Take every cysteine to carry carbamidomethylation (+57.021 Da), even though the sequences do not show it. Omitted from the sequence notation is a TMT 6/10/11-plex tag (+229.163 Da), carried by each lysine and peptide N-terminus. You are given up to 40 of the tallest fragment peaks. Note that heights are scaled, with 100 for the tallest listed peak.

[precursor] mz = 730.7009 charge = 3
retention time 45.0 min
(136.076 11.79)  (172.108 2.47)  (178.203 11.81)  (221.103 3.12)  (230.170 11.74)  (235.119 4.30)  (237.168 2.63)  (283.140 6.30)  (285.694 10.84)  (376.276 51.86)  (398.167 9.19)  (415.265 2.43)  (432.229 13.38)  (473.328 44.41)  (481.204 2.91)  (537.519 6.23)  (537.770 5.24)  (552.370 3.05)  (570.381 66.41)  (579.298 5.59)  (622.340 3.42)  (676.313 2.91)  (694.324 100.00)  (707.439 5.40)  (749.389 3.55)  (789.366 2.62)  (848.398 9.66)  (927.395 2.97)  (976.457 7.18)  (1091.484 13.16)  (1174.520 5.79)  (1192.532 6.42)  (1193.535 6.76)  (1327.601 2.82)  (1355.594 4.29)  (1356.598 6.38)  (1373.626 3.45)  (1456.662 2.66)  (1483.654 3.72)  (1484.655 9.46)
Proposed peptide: SDFDPGQDTYQHPPK
Est. probability: 99%
Calculated mass: 2189.0795 Da
Matched intensity: 87%
Backbone bonds with an ion: 12 of 14
Source protein: Aconitate hydratase, mitochondrial (Aco2, Q99KI0)
Peak identities: y1 +K at 376.28, y2 +P at 473.33, y2²⁺ at 237.17, y3 +P at 570.38, y3²⁺ at 285.69, y4 +H at 707.44, b2 +SD at 432.23, b3 +F at 579.30, b4 +D at 694.32, b6 +PG at 848.40, b7 +Q at 976.46, b8 +D at 1091.48, b9 +T at 1192.53, b10 +Y at 1355.59, b11 +Q at 1483.65, y3-H2O at 552.37, b4-H2O at 676.31, b9-H2O at 1174.52, a10 at 1327.60, int HP at 235.12, int PGQ at 283.14, int DPGQ at 398.17, immonium Y at 136.08, intact tag at 230.17, b9 M+1 at 1193.54, b10 M+1 at 1356.60

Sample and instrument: Sample species: Mus musculus. The proteins had been digested by trypsin. The peptide ions were fragmented by HCD; the mass spectrometer was Orbitrap Fusion Lumos.